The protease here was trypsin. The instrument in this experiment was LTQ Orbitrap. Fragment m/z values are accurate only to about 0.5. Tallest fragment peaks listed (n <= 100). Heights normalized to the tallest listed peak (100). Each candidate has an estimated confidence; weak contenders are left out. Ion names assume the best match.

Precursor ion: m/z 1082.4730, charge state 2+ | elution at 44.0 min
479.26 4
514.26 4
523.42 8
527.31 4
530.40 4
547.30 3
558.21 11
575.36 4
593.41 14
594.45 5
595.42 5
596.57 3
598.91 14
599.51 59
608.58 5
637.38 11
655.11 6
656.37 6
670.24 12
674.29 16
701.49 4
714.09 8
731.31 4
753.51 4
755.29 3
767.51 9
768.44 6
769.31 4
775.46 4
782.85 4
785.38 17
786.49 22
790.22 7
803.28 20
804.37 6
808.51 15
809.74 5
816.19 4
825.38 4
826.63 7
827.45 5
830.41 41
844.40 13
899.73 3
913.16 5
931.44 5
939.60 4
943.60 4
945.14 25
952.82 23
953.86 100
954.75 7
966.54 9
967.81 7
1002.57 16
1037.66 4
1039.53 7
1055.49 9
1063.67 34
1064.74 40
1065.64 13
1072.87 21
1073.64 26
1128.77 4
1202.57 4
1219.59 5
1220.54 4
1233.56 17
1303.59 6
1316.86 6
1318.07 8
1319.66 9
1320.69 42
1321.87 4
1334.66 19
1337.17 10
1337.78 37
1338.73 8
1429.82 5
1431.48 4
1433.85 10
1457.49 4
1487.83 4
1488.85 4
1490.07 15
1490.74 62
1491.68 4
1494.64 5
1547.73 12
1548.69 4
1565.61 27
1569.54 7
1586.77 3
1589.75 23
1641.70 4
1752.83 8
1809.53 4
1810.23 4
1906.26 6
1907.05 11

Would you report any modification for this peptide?
Yes, namely carbamidomethylation on C1, carbamidomethylation on C10, carbamidomethylation on C13 and a heavy SILAC label on R19.

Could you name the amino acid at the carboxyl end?
Arginine (R)

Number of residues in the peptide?
It has 19 residues.

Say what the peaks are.
953.86 = y17++, 1490.74 = y13+, 599.51 = y5+, 1320.69 = y11+, 830.41 = y7+, 1565.61 = b14+, 945.14 = y17-H2O++ or y8+, 1589.75 = y14+, 786.49 = y14-H2O++, 1334.66 = b12+, 1233.56 = y10+, 1002.57 = y18++, 674.29 = b6+, 844.40 = b8+, 670.24 = y6+, 1547.73 = b14-H2O+, 1907.05 = y17+, 1433.85 = y12+, 1055.49 = y9-H2O+, 1752.83 = y15+, 826.63 = b8-H2O+, 656.37 = b6-H2O+, 1303.59 = y11-NH3+, 1219.59 = b11+, 931.44 = b9+, 1494.64 = b13+, 827.45 = b8-H2O+ iso1, 731.31 = b7+, 575.36 = b5+, 1491.68 = y13+ iso1, 1321.87 = y11+ iso1, 1202.57 = b11-NH3+, 1220.54 = b11+ iso1, 547.30 = a5+

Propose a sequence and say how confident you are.
  C[+57.0215]PPGYVGLSC[+57.0215]QDC[+57.0215]APGYTR[+6.0201] | 99%